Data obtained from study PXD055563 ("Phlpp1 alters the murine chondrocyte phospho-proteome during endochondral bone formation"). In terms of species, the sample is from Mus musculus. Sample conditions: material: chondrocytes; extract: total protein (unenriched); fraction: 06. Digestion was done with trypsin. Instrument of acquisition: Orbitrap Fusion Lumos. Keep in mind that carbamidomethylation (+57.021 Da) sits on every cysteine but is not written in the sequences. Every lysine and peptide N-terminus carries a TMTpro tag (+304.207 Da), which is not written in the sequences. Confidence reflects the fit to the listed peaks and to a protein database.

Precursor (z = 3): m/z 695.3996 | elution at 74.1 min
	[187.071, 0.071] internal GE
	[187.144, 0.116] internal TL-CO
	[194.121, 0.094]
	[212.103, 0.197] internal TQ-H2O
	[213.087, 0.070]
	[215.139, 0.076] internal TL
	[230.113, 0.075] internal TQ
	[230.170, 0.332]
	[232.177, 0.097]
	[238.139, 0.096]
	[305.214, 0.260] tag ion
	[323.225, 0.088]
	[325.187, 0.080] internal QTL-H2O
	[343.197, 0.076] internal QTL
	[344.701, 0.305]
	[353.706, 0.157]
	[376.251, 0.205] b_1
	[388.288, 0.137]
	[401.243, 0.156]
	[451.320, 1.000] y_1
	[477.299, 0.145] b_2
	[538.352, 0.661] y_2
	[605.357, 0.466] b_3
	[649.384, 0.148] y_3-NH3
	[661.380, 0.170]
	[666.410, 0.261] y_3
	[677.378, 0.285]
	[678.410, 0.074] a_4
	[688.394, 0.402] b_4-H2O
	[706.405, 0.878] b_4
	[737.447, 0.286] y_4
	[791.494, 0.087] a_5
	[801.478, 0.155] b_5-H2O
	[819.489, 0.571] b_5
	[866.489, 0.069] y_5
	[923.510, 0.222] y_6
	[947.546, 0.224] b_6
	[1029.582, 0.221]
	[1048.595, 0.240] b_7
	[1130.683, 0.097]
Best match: ATQTLQTLGEAQSK
How sure: 99%
Next best: none close
Chemical formula: C77[13C]14H156N20[15N]4O30
Monoisotopic mass: 2083.1770 Da
Precursor mass error: -0.0 ppm
Share of listed intensity explained: 75%
Cleavages seen: 13 of 13
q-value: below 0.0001
Measured neutral mass: 2083.177 Da
Order taken from the database: none